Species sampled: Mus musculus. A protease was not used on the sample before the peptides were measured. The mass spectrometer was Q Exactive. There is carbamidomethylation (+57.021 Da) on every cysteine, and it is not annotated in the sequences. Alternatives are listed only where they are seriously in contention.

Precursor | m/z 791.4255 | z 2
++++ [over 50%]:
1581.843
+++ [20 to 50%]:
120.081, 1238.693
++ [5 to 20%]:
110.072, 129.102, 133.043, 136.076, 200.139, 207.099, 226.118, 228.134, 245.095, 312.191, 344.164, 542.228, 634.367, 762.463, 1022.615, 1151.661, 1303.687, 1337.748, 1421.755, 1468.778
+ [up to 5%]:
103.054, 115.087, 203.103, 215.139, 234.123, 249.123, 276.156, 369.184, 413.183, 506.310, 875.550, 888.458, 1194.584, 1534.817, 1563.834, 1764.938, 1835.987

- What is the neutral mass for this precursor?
  Computed: 1580.836 Da. Method: (m/z − 1.00728) × 2.

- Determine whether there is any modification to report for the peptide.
  Yes, this peptide has acetylation on the N-terminus.

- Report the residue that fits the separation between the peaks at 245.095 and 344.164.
  The gap equals 99.069 and corresponds to valine (V), which has a residue mass of 99.068.

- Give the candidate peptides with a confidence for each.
  (+42.01)-AMVSEFLKQARFL - secure, 99%

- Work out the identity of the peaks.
    506.31 y4
  634.37 y5 +Q
  762.46 y6 +K
  875.55 y7 +L
  1022.62 y8 +F
  1151.66 y9 +E
  1238.69 y10 +S
  1337.75 y11 +V
  245.10 b2 +(+42.01)-AM
  344.16 b3 +V
  1303.69 b11
  413.18 b4-H2O
  542.23 b5-H2O
  1581.84 prec
  120.08 Imm-F